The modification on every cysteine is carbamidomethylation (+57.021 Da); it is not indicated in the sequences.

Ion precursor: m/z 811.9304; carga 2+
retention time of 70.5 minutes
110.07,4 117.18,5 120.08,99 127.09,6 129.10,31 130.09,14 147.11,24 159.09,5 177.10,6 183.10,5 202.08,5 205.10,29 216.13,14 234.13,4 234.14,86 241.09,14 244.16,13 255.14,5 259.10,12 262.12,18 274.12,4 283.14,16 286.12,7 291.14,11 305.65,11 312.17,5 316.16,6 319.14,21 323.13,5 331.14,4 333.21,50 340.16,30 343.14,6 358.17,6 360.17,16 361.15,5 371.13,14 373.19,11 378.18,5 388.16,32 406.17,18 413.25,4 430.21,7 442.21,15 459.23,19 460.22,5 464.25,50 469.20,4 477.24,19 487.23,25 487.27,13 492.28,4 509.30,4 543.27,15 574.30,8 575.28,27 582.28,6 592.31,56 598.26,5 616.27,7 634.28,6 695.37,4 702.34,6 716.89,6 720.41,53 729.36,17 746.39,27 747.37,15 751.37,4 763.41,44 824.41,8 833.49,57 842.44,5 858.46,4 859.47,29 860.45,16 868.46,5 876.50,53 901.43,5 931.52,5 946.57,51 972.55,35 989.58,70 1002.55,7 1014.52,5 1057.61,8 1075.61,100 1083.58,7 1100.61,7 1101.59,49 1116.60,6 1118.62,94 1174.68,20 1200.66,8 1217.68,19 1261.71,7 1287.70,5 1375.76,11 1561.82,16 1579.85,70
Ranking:
1. FGGGSVELLK[+43.0058]QMVSK [0.90]
Molecular formula: C71H119N19O22S; Precursor mass error: -2.2 ppm; Cleavages seen: 13 of 14; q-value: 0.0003; Source protein: Trifunctional enzyme subunit alpha, mitochondrial (Hadha, Q8BMS1); Protein's organism: Mus musculus; Measured neutral mass: 1621.846 Da
Peak assignments: 120.08: imm F; 129.10: y(1)-H2O; 130.09: y(1)-NH3; 147.11: y(1); 177.10: a(2); 202.08: int. GGS; 205.10: b(2); 216.13: y(2)-H2O; 234.14: y(2); 259.10: int. GGGS; 262.12: b(3); 291.14: a(4); 319.14: b(4); 333.21: y(3); 378.18: a(5); 388.16: b(5)-H2O; 406.17: b(5); 413.25: int. LK[+43.0058]Q; 464.25: y(4); 487.23: b(6)-H2O; 574.30: y(5)-H2O; 575.28: y(5)-NH3; 592.31: y(5); 616.27: b(7)-H2O; 634.28: b(7); 729.36: b(8)-H2O; 746.39: y(6)-NH3; 763.41: y(6); 842.44: b(9)-H2O; 859.47: y(7)-NH3; 860.45: b(9); 876.50: y(7); 972.55: y(8)-NH3; 989.58: y(8); 1014.52: b(10)-NH3; 1100.61: y(9)-H2O; 1101.59: y(9)-NH3; 1118.62: y(9); 1200.66: y(10)-NH3; 1217.68: y(10); 1287.70: y(11)-NH3

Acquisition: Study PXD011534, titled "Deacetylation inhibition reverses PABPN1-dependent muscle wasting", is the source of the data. Organism(s): Mus musculus. Sample details: genotype: PABPN1 knockdown (shRNA); extract: acetyl-lysine peptide enrichment. Proteins were cut into peptides with trypsin. The instrument used was Q Exactive.